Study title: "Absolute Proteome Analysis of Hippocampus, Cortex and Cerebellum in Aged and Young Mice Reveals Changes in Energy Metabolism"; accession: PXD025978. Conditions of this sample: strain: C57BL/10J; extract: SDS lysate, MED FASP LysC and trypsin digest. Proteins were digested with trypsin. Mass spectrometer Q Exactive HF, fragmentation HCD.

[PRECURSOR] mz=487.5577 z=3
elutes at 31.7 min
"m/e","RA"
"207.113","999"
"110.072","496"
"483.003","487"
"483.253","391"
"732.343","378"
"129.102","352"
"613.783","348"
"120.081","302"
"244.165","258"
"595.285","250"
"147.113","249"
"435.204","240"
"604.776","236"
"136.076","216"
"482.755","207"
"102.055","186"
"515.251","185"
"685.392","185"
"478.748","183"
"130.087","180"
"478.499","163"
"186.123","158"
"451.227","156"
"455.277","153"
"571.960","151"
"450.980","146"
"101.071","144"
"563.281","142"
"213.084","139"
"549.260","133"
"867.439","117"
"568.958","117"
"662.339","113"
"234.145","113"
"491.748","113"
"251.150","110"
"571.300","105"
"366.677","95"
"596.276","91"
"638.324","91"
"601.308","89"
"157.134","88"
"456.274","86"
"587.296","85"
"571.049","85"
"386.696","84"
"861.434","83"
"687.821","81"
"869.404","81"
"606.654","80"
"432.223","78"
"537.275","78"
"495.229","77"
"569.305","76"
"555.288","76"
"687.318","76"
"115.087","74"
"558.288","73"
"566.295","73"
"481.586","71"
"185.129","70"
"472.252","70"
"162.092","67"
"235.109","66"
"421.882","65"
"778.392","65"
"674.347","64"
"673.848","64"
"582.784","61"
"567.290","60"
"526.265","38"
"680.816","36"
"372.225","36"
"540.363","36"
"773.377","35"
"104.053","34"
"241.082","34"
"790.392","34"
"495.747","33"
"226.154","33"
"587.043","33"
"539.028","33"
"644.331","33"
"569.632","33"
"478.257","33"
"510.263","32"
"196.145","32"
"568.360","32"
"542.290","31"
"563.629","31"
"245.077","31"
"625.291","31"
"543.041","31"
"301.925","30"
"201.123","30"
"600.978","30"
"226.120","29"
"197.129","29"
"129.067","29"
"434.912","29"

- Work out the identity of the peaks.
  - y3, 432.223
- y4, 595.285
- y5, 732.343
- y5++, 366.677
- y6, 869.404
- y6++, 435.204
- y7++, 491.748
- y8++, 549.260
- y9++, 613.783
- y10++, 687.318
- b2, 235.109
- y1-H2O, 129.067
- y9-H2O++, 604.776
- a2, 207.113
- imm Q, 101.071
- imm E, 102.055
- imm H, 110.072
- imm F, 120.081
- imm Y, 136.076
- y10++ iso1, 687.821

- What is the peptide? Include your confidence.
  SFEDIHHYREQ 99%

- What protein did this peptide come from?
  GTPase KRas (Kras, P32883), residues 89 to 99.

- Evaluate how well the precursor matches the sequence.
  m/z (calc) = 487.5566; error = +2.2 ppm.

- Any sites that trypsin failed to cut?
  missed=1; after R9.